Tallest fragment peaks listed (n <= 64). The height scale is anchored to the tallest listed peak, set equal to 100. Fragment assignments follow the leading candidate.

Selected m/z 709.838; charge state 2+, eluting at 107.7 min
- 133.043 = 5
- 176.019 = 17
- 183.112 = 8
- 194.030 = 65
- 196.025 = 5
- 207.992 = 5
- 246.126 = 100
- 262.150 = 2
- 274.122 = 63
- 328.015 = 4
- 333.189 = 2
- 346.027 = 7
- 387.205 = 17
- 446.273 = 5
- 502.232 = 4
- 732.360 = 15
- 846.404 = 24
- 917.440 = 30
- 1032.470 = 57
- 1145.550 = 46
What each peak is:
mz,ion
133.043,a(1)
246.126,a(2)
262.150,y(2)
274.122,b(2)
333.189,y(3)
387.205,b(3)
446.273,y(4)
502.232,b(4)
732.360,y(7)
846.404,y(8)
917.440,y(9)
1032.470,y(10)
1145.550,y(11)
Shortlist:
1. C[Carbamidomethyl]LLDANGNDLASR - moderate, 80%
2. C[Carbamidomethyl]LLDANGNDLSAR - very weak, 20%

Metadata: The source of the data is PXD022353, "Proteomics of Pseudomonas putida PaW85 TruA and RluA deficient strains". This one is from Pseudomonas putida KT2440. The proteins had been digested by trypsin. Instrument: LTQ Orbitrap XL.